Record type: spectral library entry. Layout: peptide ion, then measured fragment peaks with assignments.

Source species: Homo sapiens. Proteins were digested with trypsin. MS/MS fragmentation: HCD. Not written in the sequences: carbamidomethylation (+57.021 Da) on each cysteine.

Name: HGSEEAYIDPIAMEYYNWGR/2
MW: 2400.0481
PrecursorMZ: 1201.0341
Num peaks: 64
110.072 36 H immonium
167.093 5 a2
175.119 5 y1
195.088 36 b2
221.104 9
232.140 8 y2
249.098 18
250.082 5
256.145 4
267.108 30
282.120 12 b3
411.162 15 b4
413.182 9
418.220 6 y3
512.250 5
532.263 6 y4
540.205 26 b5
583.248 5 a6
593.227 7 b6-H2O
611.241 39 b6
643.293 4 y10-NH3^2
695.325 7 y5
746.314 8 a7
756.298 5 b7-H2O
774.304 40 b7
858.387 13 y6
859.394 17 a8
887.388 34 b8
984.417 6
987.430 10 y7
1002.416 96 b9
1113.535 10
1113.860 11
1114.193 5
1118.477 11 y8
1189.510 12 y9
1190.511 13 y9 M+1
1192.025 11 prec-H2O^2
1192.527 20 prec-NH3^2
1196.229 9
1196.562 12
1196.892 7
1203.015 11
1212.547 6 b11
1283.593 5 b12
1284.586 5 y10-H2O
1348.657 17
1399.646 100 y11
1414.187 7
1414.661 12
1463.697 6
1514.677 35 y12
1515.680 37 y12 M+1
1528.712 8
1544.677 5
1616.797 6
1627.767 18 y13
1628.760 19 y13 M+1
1669.789 27
1790.822 13 y14
1791.820 16 y14 M+1
1861.852 8 y15
1991.920 5
2206.956 5 y18
Confidence in the match: 0.99